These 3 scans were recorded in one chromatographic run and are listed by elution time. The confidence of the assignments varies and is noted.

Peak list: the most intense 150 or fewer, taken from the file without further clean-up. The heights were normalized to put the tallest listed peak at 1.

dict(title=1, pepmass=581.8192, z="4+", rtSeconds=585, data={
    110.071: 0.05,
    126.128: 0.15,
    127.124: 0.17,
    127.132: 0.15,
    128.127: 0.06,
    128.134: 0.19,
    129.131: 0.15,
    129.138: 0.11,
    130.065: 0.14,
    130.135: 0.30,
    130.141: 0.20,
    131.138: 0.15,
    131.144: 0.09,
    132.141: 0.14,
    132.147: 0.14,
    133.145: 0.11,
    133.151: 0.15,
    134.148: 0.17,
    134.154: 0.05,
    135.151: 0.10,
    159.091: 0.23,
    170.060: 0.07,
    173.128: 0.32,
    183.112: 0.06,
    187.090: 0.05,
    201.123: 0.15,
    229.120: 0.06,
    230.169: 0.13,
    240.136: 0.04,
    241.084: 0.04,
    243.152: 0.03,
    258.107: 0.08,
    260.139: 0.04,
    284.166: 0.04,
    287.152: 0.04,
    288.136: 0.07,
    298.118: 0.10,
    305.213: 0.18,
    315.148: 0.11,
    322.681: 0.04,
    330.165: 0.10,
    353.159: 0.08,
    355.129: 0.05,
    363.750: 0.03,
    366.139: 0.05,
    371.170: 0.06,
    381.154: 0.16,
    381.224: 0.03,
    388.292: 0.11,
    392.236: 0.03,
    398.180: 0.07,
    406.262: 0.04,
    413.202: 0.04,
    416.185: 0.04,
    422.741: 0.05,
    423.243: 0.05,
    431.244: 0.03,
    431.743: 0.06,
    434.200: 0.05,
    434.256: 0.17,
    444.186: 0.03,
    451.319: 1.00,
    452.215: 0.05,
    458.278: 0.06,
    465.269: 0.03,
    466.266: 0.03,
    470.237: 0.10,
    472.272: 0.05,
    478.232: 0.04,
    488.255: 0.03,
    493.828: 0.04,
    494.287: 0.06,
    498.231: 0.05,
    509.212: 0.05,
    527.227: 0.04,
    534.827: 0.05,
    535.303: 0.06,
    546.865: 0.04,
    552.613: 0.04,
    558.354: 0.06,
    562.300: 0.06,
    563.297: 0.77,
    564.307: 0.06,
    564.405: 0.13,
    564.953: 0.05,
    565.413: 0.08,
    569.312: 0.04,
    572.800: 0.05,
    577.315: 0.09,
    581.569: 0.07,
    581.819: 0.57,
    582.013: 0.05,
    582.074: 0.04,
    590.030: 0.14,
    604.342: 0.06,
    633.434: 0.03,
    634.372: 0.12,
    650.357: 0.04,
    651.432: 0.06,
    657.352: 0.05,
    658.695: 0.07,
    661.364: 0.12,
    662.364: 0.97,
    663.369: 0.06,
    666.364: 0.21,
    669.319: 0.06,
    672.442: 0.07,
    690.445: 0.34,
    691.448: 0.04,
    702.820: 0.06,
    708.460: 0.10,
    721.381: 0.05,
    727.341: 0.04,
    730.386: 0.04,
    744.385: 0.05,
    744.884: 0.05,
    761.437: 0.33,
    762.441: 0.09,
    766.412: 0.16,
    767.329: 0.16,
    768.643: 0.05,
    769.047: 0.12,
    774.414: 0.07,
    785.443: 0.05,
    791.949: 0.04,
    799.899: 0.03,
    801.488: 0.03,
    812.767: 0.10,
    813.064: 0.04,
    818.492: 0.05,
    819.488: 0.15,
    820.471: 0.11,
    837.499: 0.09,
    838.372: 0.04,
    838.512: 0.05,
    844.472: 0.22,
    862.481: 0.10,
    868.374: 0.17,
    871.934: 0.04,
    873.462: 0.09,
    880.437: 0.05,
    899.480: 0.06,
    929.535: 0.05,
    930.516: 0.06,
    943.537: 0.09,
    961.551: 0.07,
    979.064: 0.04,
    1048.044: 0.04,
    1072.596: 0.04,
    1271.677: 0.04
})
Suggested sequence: no reliable match

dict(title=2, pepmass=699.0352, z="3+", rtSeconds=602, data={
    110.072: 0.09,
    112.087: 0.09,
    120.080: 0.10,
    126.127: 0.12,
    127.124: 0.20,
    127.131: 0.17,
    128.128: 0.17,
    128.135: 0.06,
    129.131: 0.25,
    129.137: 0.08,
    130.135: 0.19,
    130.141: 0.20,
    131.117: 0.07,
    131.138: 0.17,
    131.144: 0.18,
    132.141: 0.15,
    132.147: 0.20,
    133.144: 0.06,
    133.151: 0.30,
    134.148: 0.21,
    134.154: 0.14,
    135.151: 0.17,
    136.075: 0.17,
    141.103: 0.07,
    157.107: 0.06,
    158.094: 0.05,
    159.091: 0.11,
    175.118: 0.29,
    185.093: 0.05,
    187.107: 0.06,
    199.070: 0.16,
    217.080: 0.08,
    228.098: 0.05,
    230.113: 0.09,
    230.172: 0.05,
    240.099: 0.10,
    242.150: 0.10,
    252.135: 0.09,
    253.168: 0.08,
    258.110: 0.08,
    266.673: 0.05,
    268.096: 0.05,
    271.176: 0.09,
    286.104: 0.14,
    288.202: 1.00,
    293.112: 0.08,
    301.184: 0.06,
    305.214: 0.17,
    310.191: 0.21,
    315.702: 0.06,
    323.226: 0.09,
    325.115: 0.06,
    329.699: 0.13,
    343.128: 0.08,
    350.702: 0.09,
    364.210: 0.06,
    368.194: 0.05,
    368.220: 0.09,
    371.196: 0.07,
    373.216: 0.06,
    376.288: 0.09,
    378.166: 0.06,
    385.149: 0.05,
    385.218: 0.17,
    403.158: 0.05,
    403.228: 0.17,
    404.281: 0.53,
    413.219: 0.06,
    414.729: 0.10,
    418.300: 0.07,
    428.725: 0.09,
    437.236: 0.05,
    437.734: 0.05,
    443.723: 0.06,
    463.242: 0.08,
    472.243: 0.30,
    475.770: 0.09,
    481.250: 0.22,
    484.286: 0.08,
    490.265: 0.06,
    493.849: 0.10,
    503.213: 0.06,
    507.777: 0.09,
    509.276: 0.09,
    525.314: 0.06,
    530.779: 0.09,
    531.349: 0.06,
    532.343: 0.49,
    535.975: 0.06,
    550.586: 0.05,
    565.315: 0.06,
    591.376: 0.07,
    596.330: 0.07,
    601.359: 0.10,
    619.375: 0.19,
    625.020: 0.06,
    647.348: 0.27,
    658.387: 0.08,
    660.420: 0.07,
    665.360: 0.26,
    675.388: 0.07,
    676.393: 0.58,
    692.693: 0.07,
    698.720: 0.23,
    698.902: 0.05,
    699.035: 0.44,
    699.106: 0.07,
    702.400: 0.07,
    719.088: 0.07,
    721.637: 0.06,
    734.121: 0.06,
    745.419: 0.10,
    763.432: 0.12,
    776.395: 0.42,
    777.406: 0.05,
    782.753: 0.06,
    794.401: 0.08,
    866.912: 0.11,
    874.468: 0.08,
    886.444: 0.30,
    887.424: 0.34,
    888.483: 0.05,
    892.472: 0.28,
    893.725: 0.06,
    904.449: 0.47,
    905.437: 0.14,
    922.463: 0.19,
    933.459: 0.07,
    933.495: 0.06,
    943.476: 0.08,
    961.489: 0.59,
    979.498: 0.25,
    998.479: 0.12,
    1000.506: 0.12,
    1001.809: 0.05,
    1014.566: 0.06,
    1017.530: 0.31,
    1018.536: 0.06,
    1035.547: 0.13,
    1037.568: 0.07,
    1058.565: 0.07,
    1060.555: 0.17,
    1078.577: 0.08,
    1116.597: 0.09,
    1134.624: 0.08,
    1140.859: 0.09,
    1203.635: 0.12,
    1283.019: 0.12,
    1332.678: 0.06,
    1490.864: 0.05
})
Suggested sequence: not identified

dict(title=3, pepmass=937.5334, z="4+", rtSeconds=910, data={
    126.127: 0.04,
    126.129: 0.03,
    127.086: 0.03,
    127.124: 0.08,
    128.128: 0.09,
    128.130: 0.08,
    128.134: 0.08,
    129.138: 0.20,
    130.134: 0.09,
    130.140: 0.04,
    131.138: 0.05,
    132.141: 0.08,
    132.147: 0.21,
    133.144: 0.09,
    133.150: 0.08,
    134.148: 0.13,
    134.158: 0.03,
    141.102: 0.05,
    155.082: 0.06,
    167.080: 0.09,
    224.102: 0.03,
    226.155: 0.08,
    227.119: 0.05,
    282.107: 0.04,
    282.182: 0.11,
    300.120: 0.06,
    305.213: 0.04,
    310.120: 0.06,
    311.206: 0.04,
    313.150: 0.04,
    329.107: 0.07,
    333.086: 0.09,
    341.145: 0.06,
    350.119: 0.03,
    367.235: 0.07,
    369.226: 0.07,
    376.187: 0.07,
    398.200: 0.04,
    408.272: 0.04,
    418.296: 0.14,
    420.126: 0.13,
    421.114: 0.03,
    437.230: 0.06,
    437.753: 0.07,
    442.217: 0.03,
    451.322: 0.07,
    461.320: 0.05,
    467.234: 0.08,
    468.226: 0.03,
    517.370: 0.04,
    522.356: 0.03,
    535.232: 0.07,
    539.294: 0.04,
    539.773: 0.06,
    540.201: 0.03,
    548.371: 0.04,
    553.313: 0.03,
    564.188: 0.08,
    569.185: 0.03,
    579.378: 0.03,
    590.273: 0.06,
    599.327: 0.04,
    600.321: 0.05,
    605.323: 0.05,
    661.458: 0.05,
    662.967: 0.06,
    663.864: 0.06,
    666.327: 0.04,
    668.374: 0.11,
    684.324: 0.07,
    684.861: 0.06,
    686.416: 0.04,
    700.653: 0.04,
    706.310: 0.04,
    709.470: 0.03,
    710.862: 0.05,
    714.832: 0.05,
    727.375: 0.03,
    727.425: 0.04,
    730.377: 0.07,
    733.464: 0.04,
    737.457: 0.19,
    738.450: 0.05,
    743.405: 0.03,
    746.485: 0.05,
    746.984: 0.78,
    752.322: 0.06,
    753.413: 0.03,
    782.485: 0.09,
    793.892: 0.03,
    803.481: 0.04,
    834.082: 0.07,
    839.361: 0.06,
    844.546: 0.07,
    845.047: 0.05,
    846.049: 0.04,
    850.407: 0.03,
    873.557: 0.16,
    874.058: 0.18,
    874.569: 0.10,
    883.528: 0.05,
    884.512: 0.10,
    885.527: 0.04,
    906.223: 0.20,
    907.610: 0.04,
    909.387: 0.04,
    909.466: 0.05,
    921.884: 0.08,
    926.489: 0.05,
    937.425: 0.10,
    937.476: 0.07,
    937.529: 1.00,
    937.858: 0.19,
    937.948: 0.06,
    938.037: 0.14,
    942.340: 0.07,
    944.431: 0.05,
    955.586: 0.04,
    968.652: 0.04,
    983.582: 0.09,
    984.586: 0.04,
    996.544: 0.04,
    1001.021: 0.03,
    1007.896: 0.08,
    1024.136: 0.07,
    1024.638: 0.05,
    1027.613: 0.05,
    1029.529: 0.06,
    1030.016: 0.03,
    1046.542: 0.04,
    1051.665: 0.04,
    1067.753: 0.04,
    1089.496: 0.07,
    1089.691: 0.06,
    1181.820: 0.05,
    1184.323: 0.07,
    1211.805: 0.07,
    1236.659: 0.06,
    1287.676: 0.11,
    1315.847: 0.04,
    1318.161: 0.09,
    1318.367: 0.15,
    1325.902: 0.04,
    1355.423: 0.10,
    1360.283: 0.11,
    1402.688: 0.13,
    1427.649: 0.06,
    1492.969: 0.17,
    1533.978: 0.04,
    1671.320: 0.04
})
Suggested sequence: [TMTpro]-IVGYFVSGC[Carbamidomethyl]DPSIMGIGPVPAISGALK[TMTpro]K[TMTpro] isolated at M+1
Probability correct: 0.90
Intensity explained: 36%
Cleavages seen: 13 of 27
Peak annotations: [(126.127, "reporter ion"), (126.129, "reporter ion"), (127.124, "reporter ion"), (128.128, "reporter ion"), (128.130, "reporter ion"), (128.134, "reporter ion"), (129.138, "reporter ion"), (130.134, "reporter ion"), (130.140, "reporter ion"), (131.138, "reporter ion"), (132.141, "reporter ion"), (132.147, "reporter ion"), (133.144, "reporter ion"), (133.150, "reporter ion"), (134.148, "reporter ion"), (134.158, "reporter ion"), (282.107, "int. DPS-H2O"), (282.182, "int. PAI"), (300.120, "int. DPS"), (305.213, "cleaved tag"), (333.086, "int. GC[Carbamidomethyl]D"), (367.235, "int. IGPV"), (418.296, "b1"), (451.322, "y1"), (517.370, "b2"), (737.457, "b4"), (746.984, "y9++"), (873.557, "y12++"), (874.058, "y12++ 13C"), (884.512, "b5"), (983.582, "b6"), (984.586, "b6 13C"), (1024.136, "y15++"), (1024.638, "y15++ 13C"), (1067.753, "y4"), (1211.805, "y6"), (1287.676, "b9"), (1402.688, "b10"), (1492.969, "y9")]

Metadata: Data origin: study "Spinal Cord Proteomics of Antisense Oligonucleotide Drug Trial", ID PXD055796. Sample organism: Homo sapiens. Recorded for this sample: run type: fraction series; material: spinal cord tissue; extract: high-pH reversed-phase peptide fraction; fraction: 58. Enzyme used for proteolysis: trypsin. Spectra were recorded on Orbitrap Astral using HCD fragmentation.